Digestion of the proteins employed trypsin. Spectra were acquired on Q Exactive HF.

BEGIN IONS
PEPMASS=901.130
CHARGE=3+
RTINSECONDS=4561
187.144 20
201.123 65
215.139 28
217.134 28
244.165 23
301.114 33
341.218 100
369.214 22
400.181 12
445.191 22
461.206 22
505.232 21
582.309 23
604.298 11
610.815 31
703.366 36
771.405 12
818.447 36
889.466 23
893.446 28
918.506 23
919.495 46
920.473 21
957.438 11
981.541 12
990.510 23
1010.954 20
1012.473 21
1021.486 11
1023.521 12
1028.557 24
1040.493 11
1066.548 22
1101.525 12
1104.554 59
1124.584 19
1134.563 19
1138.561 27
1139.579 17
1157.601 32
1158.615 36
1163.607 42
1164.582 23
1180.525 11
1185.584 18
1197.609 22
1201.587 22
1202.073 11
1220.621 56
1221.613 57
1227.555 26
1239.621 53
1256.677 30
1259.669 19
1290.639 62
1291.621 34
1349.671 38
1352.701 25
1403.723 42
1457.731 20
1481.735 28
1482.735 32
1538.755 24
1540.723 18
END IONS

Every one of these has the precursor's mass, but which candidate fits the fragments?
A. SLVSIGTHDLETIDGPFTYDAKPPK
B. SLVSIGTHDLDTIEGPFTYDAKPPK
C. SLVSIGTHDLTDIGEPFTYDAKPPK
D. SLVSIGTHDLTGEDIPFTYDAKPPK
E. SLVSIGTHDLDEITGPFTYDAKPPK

Choose B, SLVSIGTHDLDTIEGPFTYDAKPPK. Number of matched b and y ions: 14 for A, 18 for B, 15 for C, 12 for D and 15 for E.

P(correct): 99%
Fragment annotation: 187.144 -> int TI-CO, 201.123 -> b2, 215.139 -> int TI, 244.165 -> y2, 341.218 -> y3, 369.214 -> b4-H2O, 445.191 -> int DLDT, 582.309 -> y10^2, 610.815 -> y11^2, 818.447 -> y7, 919.495 -> y8, 1066.548 -> y9, 1101.525 -> y20^2, 1138.561 -> b11, 1163.607 -> y10, 1201.587 -> y22^2, 1220.621 -> y11, 1221.613 -> b12-H2O, 1239.621 -> b12, 1349.671 -> y12, 1352.701 -> b13, 1481.735 -> b14, 1482.735 -> b14 isotope, 1538.755 -> b15